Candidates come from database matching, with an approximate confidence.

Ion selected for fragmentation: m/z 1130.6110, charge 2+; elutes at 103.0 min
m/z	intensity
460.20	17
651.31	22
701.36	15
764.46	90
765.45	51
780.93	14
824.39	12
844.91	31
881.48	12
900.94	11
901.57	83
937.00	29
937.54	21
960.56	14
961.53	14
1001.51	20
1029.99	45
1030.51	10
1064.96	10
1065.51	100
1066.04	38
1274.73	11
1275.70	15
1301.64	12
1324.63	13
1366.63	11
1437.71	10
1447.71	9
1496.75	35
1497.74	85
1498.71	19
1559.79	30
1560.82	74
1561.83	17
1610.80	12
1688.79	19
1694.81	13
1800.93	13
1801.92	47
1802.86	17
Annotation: y5 460.20, y8 701.36, y16 1496.75, b4 651.31, b5 764.46, b7 960.56, b10 1274.73, b13 1559.79, b16 1800.93, b5 isotope 765.45
Putative peptide: (+304.21)-AGFALPVDQAGDIGAIAEGAL (90%)
Monoisotopic mass: 2259.2072 Da
Mass error: +0.1 ppm
Share of listed intensity explained: 27%
Bonds covered: 6 of 20
Species: Streptomyces formicae
Measured neutral mass: 2259.207 Da
Specificity: one end was not made by the enzyme
Order not shown by the fragments: A1-A4, P6-V7, D8-A10, G11-I13, G14-I16, A17-L21

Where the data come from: Origin (species): Streptomyces formicae. Conditions of this sample: material: whole-cell biomass; medium: SFM agar; time: 5 days growth. The digest was prepared with trypsin. MS instrument: Orbitrap Eclipse | fragmentation: CID. Fragment tolerance: 0.5 m/z.